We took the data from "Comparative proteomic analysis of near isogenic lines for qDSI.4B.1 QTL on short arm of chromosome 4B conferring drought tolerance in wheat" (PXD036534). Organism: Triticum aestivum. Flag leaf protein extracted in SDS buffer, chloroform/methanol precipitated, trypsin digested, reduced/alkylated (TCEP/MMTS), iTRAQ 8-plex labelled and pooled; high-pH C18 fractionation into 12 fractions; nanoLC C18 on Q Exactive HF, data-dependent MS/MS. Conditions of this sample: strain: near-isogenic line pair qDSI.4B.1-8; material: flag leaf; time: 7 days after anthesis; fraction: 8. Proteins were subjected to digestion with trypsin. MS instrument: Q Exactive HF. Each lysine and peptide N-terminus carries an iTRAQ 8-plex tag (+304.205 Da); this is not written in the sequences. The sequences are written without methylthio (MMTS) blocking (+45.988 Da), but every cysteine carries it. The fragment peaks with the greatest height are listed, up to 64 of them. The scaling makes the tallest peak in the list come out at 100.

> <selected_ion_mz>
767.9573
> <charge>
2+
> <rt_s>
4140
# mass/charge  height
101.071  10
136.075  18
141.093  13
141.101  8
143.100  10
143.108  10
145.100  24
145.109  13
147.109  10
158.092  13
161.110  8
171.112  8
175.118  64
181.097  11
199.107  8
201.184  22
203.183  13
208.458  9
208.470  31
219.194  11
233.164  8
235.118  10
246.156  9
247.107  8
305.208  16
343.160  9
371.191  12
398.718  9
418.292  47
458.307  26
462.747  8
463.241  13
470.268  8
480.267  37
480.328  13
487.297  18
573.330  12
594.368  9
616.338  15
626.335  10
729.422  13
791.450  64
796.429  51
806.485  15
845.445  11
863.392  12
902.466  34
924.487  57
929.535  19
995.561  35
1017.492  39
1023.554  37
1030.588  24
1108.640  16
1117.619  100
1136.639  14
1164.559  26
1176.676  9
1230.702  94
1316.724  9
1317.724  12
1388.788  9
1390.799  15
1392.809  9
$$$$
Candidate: ISTSLIEQLAR
Chance of being right: 0.99
Error: -2.1 ppm | Explained intensity: 28% | Bonds covered: 9 of 10
Ions assigned: 101.071 imm. Q, 158.092 y1-NH3, 175.118 y1, 246.156 y2, 371.191 int IEQ, 418.292 b1, 470.268 y4-NH3, 487.297 y4, 616.338 y5, 729.422 y6, 806.485 b5, 929.535 y8, 1030.588 y9, 1117.619 y10, 1176.676 b8